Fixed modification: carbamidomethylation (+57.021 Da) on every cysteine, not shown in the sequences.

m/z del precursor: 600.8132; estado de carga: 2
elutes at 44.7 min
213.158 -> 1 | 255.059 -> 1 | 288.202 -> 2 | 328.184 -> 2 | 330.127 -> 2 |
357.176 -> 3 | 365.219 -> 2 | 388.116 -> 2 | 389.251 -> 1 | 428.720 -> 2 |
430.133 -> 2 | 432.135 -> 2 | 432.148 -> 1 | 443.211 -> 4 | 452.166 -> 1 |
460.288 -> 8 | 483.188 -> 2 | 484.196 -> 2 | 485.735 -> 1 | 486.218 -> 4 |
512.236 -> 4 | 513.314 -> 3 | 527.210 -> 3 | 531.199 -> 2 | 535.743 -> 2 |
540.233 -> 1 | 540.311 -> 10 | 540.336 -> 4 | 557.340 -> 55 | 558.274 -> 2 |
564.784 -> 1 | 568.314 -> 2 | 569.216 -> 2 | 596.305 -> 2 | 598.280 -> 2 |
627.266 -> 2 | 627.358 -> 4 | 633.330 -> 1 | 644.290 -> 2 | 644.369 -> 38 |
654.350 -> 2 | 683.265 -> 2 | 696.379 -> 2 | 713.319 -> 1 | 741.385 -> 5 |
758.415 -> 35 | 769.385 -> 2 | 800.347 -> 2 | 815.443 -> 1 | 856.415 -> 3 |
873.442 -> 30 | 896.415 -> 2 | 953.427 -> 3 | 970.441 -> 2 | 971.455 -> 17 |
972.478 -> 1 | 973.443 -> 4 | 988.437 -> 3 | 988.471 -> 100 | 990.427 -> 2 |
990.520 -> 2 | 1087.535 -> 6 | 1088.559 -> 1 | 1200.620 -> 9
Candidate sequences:
1. LVDDNSPATIR, 0.99
Mods: none
Chemical formula: C50H85N15O19
Explained intensity: 82%
Cleavages seen: 9 of 10
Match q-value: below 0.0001
Species: Schizosaccharomyces pombe
Neutral mass: 1199.612 Da
Stretches of unproven order: I10-R11
Peak assignments: {"y9+": 988.471, "y5+": 557.340, "y6+": 644.369, "y7+": 758.415, "y8+": 873.442, "y9-NH3+": 971.455, "y5-NH3+": 540.311, "parent+": 1200.620, "y4+": 460.288, "y10+": 1087.535, "y7-NH3+": 741.385, "y9-NH3++": 486.218, "b4+": 443.211, "y8-NH3+": 856.415, "int(SPAT)": 357.176, "b6-NH3+": 627.266, "b6+": 644.290, "b3+": 328.184, "y2+": 288.202, "int(VDD)": 330.127, "y9-H2O+": 970.441, "int(DDNS)": 432.135, "y3+": 389.251, "b5-NH3+": 540.233, "b2+": 213.158, "y9-H2O++": 485.735}

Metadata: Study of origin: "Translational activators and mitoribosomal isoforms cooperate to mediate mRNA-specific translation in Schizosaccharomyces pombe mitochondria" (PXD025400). The sample was obtained from Schizosaccharomyces pombe 927. The study identifies translational activators (Cbp7, Cbp8) and partners controlling Cytb and Cox1 synthesis in fission yeast mitochondria. cMyc-tagged Cbp7, Mrh5 and Ppr4 were immunoprecipitated from mitochondrial extracts, with an untagged wild type as control, and co-purifying proteins were identified by LC-MS/MS. The sample: material: mitochondria; extract: anti-cMyc immunoprecipitate. The sample was digested using trypsin. Measured on timsTOF Pro.